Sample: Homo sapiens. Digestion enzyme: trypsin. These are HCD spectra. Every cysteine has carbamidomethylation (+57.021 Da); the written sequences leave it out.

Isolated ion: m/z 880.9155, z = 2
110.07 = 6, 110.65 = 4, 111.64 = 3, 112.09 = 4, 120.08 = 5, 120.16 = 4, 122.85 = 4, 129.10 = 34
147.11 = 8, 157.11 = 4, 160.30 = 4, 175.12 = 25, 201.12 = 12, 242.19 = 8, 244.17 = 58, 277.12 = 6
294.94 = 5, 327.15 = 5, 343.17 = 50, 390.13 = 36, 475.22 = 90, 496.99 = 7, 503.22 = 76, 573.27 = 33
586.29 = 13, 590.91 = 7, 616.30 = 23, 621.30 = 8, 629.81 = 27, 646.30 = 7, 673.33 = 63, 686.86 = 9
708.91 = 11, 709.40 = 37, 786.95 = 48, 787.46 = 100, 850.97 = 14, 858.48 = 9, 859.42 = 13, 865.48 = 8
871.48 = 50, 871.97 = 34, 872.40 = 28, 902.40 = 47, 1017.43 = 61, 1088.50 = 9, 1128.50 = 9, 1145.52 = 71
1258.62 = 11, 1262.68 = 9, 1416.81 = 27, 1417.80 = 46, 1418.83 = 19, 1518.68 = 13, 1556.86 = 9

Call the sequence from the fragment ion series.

With a charge of 2+, the precursor at m/z 880.9155 amounts to 1759.816 Da as a neutral molecule.

Reading from the C-terminal end, the y series starts at water plus a proton (19.018):
y1 147.11: +128.09 = K
y2 244.17: +97.06 = P
y? 586.29: +342.12 = a gap of unknown composition
y? 673.33: +87.04 = S
y? 902.40: +229.07 = a gap that fits D + N (order open)
y? 1017.43: +115.03 = D
y? 1145.52: +128.09 = K
Final y -> MH+: 615.30 = a gap of unknown composition

The b ions, taken from the N-terminus, build up from a proton (1.007):
b? 390.13: +389.12 = a gap of unknown composition
b? 503.22: +113.09 = L/I
b? 616.30: +113.08 = L/I
b? 859.42: +243.12 = a gap that fits D + K, or G + W, or R + S (order open)
b? 1088.50: +229.08 = a gap that fits D + N (order open)

Combined: {389.12}LLKD{229.08}S{342.12}PK. These steps give only the mass of each gap. L = Leu or Ile.

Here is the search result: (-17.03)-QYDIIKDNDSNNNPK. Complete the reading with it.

The gap of 389.12 is (-17.03)-QYD, calculated 389.122.
The gap of 229.08 is ND, calculated 229.070.
The gap of 342.12 is NNN, calculated 342.129.
Whole peptide: calculated 1759.801 Da, measured 1759.816.

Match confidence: very high, 99%
Fragment assignments: 475.22 a4, 503.22 b4, 1145.52 y10, 673.33 y6, 1017.43 y9, 244.17 y2, 902.40 y8, 390.13 b3, 129.10 y1-H2O, 573.27 y10(2+), 872.40 precursor-NH3(2+), 629.81 y11(2+), 616.30 b5, 859.42 b7, 586.29 y5, 1258.62 y11, 1128.50 y10-NH3, 1088.50 b9, 621.30 y11-NH3(2+), 242.19 int(IK), 147.11 y1